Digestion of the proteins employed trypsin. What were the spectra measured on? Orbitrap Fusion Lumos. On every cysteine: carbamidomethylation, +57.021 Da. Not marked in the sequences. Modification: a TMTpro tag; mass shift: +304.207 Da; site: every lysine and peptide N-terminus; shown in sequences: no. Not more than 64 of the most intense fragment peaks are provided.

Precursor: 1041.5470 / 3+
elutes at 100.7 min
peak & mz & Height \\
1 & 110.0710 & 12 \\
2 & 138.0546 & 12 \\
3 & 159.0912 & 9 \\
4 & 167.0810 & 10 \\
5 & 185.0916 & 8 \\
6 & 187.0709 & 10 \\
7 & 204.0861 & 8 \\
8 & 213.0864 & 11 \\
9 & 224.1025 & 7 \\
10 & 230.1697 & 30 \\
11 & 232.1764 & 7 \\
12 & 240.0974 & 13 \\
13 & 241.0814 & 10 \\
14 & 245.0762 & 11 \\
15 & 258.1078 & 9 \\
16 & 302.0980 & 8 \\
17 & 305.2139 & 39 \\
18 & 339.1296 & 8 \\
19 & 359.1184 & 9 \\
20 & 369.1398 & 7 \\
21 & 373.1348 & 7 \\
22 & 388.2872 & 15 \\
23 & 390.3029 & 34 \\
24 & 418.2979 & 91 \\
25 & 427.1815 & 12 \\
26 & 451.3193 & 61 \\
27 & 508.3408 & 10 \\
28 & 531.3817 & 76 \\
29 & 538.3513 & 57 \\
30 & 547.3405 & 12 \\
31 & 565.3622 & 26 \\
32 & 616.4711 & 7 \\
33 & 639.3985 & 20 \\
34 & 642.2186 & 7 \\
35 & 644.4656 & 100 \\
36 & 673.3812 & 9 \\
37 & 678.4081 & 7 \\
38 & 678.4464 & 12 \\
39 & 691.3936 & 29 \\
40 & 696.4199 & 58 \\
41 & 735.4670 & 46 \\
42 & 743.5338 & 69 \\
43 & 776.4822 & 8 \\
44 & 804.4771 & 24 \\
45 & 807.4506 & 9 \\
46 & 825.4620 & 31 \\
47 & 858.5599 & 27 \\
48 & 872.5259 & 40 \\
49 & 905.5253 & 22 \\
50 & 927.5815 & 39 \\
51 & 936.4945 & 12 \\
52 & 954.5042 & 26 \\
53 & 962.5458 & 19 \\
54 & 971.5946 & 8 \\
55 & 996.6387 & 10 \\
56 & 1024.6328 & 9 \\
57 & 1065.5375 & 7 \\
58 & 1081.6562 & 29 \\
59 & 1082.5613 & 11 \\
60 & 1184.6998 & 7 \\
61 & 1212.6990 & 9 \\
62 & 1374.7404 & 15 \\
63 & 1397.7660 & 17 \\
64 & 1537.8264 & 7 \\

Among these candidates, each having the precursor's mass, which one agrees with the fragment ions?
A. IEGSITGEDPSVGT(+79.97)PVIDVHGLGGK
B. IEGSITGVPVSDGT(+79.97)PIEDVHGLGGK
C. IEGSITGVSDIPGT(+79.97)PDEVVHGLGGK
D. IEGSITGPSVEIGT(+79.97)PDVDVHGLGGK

It is D, IEGSITGPSVEIGT(+79.97)PDVDVHGLGGK. In terms of matched b and y ions, the counts are 13 for A, 13 for B, 13 for C and 15 for D.

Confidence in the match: 95%
What each peak is: 418.2979 -> b1; 451.3193 -> y1; 735.4670 -> y5; 872.5259 -> y6; 305.2139 -> tag ion; 390.3029 -> a1; 691.3936 -> b4; 565.3622 -> y3; 804.4771 -> b5; 905.5253 -> b6; 962.5458 -> b7; 1397.7660 -> y11; 1374.7404 -> b11; 427.1815 -> internal PDVD; 547.3405 -> b2; 678.4464 -> y4; 110.0710 -> immonium H; 508.3408 -> y2; 673.3812 -> b4-18; 971.5946 -> y7; 776.4822 -> a5; 1537.8264 -> y13-98